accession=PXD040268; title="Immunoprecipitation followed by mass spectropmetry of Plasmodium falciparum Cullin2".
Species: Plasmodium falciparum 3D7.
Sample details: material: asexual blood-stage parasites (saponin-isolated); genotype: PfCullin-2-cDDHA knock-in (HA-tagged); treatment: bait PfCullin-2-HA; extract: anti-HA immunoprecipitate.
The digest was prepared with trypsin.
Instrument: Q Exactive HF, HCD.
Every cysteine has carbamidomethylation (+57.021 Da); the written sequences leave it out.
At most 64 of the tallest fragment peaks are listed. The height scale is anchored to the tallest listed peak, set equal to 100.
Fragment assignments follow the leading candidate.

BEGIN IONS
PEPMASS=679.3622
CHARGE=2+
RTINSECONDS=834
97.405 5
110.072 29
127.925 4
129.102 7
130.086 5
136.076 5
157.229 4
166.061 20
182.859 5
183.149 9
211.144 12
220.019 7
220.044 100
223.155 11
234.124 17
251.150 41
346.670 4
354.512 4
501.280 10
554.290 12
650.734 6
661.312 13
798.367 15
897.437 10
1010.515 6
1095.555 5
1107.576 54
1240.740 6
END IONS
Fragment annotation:
y4 501.28
y5 +C 661.31
y6 +H 798.37
y7 +V 897.44
y8 +I 1010.52
y9 +P 1107.58
y9++ 554.29
b2 +LH 251.15
a2 223.16
internal PI-CO 183.15
internal PI 211.14
Imm-H 110.07
ID: LHPIVHCPTQR
Match confidence: 99%
Next best: n/a
Mods: only the fixed ones; Formula: C59H96N20O15S; Calculated mass: 1356.7085 Da; Protein match: 60S ribosomal protein L13 (PF3D7_0814000, Q8IAX6); Position in protein: 53-63; Neutral mass: 1356.710 Da